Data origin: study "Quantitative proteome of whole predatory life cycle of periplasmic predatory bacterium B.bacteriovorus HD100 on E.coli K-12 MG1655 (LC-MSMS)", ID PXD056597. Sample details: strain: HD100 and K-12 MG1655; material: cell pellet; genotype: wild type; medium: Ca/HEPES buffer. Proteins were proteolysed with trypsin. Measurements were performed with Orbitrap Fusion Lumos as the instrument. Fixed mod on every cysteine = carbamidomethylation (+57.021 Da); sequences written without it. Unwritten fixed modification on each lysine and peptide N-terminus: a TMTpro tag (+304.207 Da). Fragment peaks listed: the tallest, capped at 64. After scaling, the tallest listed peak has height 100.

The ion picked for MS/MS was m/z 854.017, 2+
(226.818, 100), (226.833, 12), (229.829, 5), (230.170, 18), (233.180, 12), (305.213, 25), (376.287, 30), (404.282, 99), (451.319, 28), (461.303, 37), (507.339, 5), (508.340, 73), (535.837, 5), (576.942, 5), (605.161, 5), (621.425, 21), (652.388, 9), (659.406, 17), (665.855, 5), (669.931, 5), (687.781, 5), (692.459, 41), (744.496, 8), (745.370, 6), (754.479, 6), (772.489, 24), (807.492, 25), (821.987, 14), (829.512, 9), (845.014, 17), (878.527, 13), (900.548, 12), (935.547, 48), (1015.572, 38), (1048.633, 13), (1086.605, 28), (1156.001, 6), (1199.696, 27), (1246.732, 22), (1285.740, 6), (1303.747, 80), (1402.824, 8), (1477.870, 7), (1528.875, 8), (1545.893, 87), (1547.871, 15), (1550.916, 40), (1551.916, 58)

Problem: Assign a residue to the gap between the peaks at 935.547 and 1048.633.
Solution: The peaks are 113.086 apart, matching leucine or isoleucine (L/I) with residue mass 113.084.

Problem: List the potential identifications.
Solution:
* VGPTLGADAIGK (firm, 99%)

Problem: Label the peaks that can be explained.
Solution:
- 451.319: y1
- 508.340: y2
- 621.425: y3
- 692.459: y4
- 807.492: y5
- 878.527: y6
- 935.547: y7
- 1048.633: y8
- 1246.732: y10
- 1303.747: y11
- 404.282: b1
- 461.303: b2
- 659.406: b4
- 772.489: b5
- 829.512: b6
- 900.548: b7
- 1015.572: b8
- 1086.605: b9
- 1199.696: b10
- 1285.740: y11-18
- 754.479: b5-18
- 376.287: a1
- 744.496: a5
- 845.014: precursor-18^2
- 305.213: cleaved tag

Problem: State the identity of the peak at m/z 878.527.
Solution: The signal at m/z 878.527 corresponds to y6, namely the last 6 residues (ADAIGK), charge 1+.

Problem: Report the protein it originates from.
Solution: Protein translocase subunit SecD (secD, Q6MKZ2), residues 391 to 402.

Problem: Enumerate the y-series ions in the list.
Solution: y1, y2, y3, y4, y5, y6, y7, y8, y10 and y11.

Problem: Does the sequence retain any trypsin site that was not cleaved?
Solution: None.